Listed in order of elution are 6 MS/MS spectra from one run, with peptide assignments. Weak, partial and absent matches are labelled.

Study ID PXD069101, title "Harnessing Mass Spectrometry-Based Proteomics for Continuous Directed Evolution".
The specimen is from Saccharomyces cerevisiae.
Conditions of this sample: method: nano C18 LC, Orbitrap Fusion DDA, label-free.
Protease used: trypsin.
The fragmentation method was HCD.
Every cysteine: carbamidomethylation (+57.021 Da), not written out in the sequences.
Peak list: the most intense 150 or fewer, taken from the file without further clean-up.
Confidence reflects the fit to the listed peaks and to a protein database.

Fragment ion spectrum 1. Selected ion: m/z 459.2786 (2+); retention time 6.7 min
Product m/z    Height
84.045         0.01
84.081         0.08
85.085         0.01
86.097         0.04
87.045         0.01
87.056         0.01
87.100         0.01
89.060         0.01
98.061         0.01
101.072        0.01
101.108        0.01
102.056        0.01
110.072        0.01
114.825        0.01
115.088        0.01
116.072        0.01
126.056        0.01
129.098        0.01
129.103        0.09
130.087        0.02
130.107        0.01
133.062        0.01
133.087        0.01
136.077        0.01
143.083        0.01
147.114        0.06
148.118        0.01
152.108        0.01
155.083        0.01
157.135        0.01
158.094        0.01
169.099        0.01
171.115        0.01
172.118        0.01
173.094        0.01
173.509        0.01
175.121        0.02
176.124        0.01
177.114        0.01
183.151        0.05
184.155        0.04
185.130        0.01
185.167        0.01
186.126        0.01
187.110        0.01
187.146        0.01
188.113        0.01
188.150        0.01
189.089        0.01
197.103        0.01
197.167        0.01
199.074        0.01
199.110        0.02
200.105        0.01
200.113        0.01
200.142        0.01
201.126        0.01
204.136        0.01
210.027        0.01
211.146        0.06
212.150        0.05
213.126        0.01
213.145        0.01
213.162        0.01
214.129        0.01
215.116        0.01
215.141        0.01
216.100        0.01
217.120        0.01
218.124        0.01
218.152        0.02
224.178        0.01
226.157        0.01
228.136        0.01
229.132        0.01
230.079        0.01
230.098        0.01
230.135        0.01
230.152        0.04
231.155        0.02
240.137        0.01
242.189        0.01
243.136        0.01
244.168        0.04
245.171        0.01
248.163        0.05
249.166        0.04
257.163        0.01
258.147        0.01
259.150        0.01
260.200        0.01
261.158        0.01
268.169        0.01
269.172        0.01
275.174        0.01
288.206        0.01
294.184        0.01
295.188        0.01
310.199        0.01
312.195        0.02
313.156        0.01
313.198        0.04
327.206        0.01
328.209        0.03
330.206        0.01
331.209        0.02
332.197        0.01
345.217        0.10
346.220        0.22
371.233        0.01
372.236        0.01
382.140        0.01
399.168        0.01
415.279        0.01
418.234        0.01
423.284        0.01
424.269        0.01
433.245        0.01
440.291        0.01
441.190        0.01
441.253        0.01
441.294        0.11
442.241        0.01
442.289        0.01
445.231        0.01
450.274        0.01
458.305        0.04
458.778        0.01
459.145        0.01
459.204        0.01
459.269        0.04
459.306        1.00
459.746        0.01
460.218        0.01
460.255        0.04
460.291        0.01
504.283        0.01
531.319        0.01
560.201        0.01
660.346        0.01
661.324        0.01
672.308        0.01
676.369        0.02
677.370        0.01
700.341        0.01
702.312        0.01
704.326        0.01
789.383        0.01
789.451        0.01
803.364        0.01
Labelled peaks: K-NH3 immonium (84.081), K-NH3 immonium isotope (85.085), L/I immonium (86.097), N immonium (87.056), L/I immonium isotope (87.100), a1+ (101.108), y1-H2O+ (129.103), y1-NH3+ (130.087), y1-H2O+ isotope (130.107), y1+ (147.114), y1+ isotope (148.118), y2-H2O+ (200.142), y2-NH3+ (201.126), y2+ (218.152), b2-H2O+ (224.178), b2+ (242.189), y3+ (332.197), y4+ (433.245), parent-H2O++ (450.274), y5+ (504.283), y7+ (676.369), y7+ isotope (677.370), y8+ (789.451)
Shortlist:
1. KLTAATNAK | strong, 90%

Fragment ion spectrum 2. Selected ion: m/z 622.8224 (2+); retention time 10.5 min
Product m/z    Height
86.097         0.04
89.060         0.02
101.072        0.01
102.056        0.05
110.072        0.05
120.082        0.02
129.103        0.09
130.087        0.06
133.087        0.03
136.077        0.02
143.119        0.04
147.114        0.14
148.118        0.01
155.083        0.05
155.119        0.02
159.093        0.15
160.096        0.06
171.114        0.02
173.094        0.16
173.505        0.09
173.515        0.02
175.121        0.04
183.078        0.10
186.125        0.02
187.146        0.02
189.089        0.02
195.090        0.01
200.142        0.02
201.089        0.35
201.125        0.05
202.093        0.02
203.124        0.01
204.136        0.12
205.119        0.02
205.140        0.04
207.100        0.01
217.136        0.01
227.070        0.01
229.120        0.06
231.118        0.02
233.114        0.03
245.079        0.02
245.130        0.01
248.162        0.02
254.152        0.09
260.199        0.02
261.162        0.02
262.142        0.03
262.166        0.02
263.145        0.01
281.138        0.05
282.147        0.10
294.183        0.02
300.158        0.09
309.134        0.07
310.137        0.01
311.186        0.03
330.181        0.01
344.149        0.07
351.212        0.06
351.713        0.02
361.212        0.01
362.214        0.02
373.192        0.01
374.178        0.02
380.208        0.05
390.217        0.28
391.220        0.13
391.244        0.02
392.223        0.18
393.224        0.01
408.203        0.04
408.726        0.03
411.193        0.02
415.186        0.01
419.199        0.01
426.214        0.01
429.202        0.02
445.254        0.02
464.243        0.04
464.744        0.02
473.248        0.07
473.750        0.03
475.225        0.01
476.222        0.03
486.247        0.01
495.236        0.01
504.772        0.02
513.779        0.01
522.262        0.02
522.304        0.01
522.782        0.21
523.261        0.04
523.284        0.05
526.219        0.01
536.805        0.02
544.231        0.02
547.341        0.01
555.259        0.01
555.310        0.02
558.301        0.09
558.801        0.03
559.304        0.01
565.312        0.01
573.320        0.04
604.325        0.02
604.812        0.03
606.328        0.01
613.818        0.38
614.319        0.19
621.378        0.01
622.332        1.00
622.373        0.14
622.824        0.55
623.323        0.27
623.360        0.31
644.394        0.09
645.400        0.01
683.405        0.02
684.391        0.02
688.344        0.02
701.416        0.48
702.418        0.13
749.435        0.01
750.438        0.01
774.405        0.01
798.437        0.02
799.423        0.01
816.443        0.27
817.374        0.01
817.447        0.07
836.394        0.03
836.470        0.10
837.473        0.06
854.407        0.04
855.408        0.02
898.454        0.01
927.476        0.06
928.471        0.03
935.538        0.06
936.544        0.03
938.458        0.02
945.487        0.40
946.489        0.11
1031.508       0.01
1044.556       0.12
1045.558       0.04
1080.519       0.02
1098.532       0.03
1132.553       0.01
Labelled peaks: a1+ (102.056), F immonium (120.082), y1-H2O+ (129.103), y1-NH3+ (130.087), internal-AV-CO (143.119), y1+ (147.114), y1+ isotope (148.118), internal-GP (155.083), internal-AV (171.114), a2+ (173.094), b2-H2O+ (183.078), b2+ (201.089), internal-VE-CO (201.125), b2+ isotope (202.093), internal-PF-CO (217.136), internal-ED-H2O (227.070), internal-VE (229.120), internal-ED (245.079), internal-PF (245.130), b3-H2O+ (282.147), y2+ (294.183), b3+ (300.158), internal-GPR (311.186), internal-VED (344.149), y6++ (351.212), y6++ isotope (351.713), y7++ (408.726), b4-H2O+ (411.193), internal-AVED (415.186), b8-NH3++ (419.199), internal-DGPR (426.214), b4+ (429.202), y8-H2O++ (464.243), y8-H2O++ isotope (464.744), y8++ (473.248), y8++ isotope (473.750), y9-H2O++ (513.779), y9++ (522.782), y9++ isotope (523.284), b5-H2O+ (526.219), b5+ (544.231), y4+ (547.341), y10++ (558.301), y10++ isotope (558.801), y10++ 2nd isotope (559.304), parent-H2O++ (613.818), parent-H2O++ isotope (614.319), parent++ (622.824), parent++ isotope (623.323), y5+ (644.394), y5+ isotope (645.400), y6-NH3+ (684.391), y6+ (701.416), y6+ isotope (702.418), y7-H2O+ (798.437), y7-NH3+ (799.423), y7+ (816.443), y7+ isotope (817.447), b8-H2O+ (836.394), b8+ (854.407), b8+ isotope (855.408), y8-H2O+ (927.476), y8-H2O+ isotope (928.471), y8+ (945.487), y8+ isotope (946.489), y9+ (1044.556), y9+ isotope (1045.558), b10-H2O+ (1080.519), b10+ (1098.532)
Shortlist:
1. EAVEDGPRPFK | very strong, 99%

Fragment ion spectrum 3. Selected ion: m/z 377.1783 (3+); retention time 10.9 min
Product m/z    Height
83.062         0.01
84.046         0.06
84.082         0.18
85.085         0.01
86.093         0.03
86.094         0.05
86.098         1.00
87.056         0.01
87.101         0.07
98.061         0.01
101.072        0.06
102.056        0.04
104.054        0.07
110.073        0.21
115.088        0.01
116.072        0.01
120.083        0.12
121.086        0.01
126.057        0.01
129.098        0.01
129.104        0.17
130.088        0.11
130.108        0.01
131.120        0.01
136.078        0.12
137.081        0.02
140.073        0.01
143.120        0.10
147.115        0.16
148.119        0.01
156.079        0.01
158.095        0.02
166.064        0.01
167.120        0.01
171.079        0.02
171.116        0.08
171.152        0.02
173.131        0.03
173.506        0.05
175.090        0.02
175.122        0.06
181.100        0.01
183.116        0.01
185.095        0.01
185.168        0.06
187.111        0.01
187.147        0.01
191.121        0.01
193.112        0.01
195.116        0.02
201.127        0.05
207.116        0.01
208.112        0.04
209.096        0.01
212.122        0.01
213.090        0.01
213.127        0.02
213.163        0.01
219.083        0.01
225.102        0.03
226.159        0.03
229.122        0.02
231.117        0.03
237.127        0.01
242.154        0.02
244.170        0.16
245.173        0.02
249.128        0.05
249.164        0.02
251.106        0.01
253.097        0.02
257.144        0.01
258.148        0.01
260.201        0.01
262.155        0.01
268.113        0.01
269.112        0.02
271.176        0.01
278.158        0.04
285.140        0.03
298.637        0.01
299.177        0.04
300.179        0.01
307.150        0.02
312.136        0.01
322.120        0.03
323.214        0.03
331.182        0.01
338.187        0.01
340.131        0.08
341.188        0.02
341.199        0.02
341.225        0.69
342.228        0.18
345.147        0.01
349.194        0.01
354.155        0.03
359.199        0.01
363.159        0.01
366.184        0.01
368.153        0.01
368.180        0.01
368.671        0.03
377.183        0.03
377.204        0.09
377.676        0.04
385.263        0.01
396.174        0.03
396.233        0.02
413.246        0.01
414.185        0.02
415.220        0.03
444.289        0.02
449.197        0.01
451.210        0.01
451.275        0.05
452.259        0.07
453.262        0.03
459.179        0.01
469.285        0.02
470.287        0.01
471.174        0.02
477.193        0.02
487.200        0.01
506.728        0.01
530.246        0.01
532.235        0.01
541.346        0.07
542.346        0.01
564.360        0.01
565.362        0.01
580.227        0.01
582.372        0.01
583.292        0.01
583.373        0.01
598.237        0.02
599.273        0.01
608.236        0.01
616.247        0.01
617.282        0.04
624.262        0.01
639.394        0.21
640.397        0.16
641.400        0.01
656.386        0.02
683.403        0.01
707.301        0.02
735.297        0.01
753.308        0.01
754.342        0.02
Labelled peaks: E-H2O immonium (84.046), K-NH3 immonium (84.082), K-NH3 immonium isotope (85.085), E immonium (102.056), M immonium (104.054), H immonium (110.073), F immonium (120.083), F immonium isotope (121.086), y1-H2O+ (129.104), y1-NH3+ (130.088), y1-H2O+ isotope (130.108), y1+ (147.115), y1+ isotope (148.119), a2+ (201.127), y3++ (208.112), b2+ (229.122), y2+ (278.158), y6-H2O++ (368.671), parent+++ (377.183), y3+ (415.220), y7++ (451.210), y8-H2O++ (506.728), y4+ (530.246), y5-H2O+ (599.273), y5+ (617.282), y6+ (754.342)
Shortlist:
1. VEFHSDHMK | moderate, 80%

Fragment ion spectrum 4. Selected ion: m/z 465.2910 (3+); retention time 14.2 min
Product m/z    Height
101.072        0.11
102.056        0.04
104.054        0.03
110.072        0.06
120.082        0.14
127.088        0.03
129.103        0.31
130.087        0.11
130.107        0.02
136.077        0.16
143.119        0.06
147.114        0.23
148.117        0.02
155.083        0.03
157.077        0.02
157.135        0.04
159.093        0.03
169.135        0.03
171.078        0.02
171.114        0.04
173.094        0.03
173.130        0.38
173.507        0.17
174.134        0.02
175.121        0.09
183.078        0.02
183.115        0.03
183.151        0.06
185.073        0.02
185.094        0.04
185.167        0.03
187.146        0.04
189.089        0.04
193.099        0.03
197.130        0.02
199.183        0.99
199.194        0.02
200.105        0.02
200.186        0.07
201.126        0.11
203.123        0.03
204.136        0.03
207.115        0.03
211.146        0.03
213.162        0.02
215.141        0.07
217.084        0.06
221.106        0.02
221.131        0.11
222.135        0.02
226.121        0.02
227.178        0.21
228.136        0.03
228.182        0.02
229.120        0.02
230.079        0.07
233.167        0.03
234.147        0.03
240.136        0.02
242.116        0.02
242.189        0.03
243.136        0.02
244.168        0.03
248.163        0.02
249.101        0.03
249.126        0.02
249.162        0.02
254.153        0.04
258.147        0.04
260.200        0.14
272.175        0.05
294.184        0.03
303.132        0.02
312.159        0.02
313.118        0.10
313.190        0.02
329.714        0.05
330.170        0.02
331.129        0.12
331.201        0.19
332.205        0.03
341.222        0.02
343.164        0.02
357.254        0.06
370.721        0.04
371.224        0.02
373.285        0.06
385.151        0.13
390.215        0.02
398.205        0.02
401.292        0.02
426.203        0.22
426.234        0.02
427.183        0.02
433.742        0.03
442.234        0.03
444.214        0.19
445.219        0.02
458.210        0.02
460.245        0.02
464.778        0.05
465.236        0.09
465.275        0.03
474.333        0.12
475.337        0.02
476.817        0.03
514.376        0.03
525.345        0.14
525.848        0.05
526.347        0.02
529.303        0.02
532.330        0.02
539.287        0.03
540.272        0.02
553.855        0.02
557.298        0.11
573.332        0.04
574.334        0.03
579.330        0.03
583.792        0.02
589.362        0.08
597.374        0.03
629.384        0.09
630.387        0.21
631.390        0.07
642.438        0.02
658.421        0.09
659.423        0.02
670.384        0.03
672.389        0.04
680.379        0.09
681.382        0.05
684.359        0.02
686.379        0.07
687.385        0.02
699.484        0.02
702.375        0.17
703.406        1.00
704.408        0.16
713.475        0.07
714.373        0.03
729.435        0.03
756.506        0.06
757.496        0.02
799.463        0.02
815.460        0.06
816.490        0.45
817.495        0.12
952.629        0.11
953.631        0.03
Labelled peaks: y1-H2O+ (129.103), y1-NH3+ (130.087), y1-H2O+ isotope (130.107), y1+ (147.114), y1+ isotope (148.117), a2+ (173.130), a2+ isotope (174.134), b2-H2O+ (183.115), b2+ (201.126), y2-H2O+ (242.189), y2+ (260.200), y3+ (357.254), b5+ (442.234), y9++ (476.817), y10++ (525.345), y10++ isotope (525.848), y10++ 2nd isotope (526.347), b6+ (539.287), y11++ (553.855), y12++ (597.374), y6+ (699.484), y7+ (756.506), y9+ (952.629), y9+ isotope (953.631)
Shortlist:
1. TVSGPPVGTLKPLK | strong, 85%

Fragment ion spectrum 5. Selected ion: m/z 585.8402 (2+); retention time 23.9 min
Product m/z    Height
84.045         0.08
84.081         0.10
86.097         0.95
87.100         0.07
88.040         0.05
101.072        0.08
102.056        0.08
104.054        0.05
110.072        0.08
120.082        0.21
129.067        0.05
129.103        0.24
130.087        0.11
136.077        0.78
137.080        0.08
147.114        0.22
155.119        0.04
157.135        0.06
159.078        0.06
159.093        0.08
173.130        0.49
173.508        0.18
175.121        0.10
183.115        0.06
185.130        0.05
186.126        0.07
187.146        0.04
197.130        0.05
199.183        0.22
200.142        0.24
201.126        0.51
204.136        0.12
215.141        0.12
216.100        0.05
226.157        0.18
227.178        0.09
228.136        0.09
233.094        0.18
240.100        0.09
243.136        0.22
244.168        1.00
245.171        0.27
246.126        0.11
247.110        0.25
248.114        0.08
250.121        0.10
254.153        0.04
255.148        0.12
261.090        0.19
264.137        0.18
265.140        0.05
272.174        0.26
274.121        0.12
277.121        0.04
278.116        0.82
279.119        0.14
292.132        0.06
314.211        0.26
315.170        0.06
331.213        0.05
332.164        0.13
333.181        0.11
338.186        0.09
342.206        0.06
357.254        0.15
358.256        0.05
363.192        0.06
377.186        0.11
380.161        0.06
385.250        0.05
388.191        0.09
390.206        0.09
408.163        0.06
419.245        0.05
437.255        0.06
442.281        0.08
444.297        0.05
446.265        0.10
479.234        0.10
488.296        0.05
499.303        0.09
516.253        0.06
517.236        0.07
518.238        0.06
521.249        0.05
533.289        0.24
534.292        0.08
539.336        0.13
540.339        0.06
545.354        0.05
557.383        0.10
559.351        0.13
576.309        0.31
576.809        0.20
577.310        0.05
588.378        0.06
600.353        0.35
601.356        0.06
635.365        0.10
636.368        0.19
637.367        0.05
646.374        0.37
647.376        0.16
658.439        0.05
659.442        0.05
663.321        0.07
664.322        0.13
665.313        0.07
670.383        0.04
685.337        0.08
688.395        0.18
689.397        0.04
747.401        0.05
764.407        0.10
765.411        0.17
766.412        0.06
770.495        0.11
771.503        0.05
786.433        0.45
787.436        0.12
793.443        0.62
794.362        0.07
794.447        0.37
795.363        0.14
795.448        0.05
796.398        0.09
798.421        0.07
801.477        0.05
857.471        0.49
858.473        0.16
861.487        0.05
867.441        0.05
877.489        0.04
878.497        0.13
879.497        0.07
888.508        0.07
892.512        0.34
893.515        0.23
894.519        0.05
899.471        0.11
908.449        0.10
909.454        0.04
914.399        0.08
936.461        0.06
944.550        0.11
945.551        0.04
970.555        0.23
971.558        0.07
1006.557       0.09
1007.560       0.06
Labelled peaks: L/I immonium (86.097), L/I immonium isotope (87.100), W immonium (159.093), a2+ (173.130), y1+ (175.121), b2-H2O+ (183.115), b2+ (201.126), y2-NH3+ (255.148), y2+ (272.174), b3+ (314.211), a4+ (357.254), a4+ isotope (358.256), b4+ (385.250), y4+ (499.303), y5+ (600.353), y5+ isotope (601.356), y6+ (786.433), y6+ isotope (787.436), y7+ (857.471), y7+ isotope (858.473), y8+ (970.555), y8+ isotope (971.558)
Shortlist:
1. SLLAWTNIPR | very strong, 98%

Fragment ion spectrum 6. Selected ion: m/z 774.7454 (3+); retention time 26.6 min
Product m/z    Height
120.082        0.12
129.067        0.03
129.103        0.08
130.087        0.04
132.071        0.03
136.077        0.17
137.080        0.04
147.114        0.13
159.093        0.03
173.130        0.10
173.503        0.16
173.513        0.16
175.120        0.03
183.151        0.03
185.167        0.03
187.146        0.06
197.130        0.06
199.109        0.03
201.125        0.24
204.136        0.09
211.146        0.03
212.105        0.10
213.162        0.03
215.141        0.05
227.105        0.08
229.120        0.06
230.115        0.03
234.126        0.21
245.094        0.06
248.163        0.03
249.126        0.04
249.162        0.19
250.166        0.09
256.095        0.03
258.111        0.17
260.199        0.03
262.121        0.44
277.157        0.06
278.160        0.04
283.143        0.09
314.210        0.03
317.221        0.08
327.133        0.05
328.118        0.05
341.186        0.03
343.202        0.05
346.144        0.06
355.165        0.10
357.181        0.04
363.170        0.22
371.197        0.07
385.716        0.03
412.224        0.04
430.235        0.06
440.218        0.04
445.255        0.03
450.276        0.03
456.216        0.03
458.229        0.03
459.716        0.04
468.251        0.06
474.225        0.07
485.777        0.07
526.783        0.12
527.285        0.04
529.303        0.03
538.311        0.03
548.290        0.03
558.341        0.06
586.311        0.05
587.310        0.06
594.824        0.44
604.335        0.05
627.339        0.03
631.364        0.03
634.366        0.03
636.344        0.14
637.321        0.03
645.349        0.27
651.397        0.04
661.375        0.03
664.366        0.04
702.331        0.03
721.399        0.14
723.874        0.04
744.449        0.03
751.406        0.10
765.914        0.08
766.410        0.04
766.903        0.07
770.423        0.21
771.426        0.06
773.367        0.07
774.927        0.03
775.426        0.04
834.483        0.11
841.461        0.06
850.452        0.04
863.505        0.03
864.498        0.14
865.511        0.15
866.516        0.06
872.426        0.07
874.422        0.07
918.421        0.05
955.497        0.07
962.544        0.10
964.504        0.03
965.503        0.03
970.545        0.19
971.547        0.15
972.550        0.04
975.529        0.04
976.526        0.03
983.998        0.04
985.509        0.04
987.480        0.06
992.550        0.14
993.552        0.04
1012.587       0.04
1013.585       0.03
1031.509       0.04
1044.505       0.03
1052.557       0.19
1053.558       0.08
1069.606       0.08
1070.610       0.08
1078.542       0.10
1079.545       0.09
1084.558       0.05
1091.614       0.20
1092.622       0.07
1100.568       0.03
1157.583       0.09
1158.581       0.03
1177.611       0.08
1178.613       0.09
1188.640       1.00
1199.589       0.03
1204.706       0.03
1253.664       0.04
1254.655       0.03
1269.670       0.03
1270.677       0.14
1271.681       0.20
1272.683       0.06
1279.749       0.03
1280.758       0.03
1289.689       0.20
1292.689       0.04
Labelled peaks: F immonium (120.082), W immonium (159.093), y1+ (175.120), y7++ (385.716), y4+ (445.255), y10++ (526.783), y10++ isotope (527.285), y5+ (558.341), y7+ (770.423), y7+ isotope (771.426), y8+ (841.461), y9+ (955.497), b9+ (987.480), y10+ (1052.557), y10+ isotope (1053.558), b10+ (1100.568), b11+ (1157.583), b11+ isotope (1158.581), b12+ (1270.677), b12+ isotope (1271.681), b12+ 2nd isotope (1272.683)
Shortlist:
1. GWTSLHSFAIGLPNAPDLQAAR | moderate, 80%